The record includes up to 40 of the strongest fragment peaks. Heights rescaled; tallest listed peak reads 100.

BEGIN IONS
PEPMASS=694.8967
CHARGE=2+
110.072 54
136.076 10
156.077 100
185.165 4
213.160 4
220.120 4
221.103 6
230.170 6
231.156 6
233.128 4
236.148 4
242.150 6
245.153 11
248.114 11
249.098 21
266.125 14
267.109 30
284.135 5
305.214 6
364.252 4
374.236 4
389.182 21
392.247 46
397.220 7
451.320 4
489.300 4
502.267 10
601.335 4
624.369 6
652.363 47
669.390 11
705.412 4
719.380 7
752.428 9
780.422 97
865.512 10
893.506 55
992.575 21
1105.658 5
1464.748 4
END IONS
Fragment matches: 156.077 is y1, 284.135 is y2, 397.220 is y3, 392.247 is b1, 489.300 is b2, 652.363 is b3, 780.422 is b4, 893.506 is b5, 992.575 is b6, 1105.658 is b7, 266.125 is y2-H2O, 267.109 is y2-NH3, 364.252 is a1, 624.369 is a3, 752.428 is a4, 865.512 is a5, 185.165 is internal LV-CO, 213.160 is internal LV, 242.150 is internal QL, 389.182 is internal PYQ, 502.267 is internal PYQL, 601.335 is internal PYQLV, 110.072 is H immonium, 136.076 is Y immonium, 305.214 is whole tag
Proposed sequence: [TMTpro]-SPYQLVLQH (99%)
Modified residues: a TMTpro tag on the N-terminus; Molecular formula: C58[13C]7H102N14[15N]2O17; Calculated mass: 1387.7784 Da; Intensity explained: 84%; Backbone bonds with an ion: 8 of 8; Protein: Transforming growth factor-beta-induced protein ig-h3 (TGFBI, Q15582); Location: 28-36; Organism: Homo sapiens; Observed mass: 1387.779 Da; Peptide ends: one end was not made by the enzyme

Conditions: Source species: Homo sapiens. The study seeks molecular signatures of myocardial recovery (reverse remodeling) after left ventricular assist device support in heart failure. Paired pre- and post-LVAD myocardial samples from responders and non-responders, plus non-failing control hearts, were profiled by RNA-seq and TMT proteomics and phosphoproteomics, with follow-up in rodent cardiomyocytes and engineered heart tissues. The proteins were cleaved with trypsin. Analysis was carried out on Q Exactive HF-X. Where isotope peaks gave a fragment's charge, it was converted to its singly charged m/z.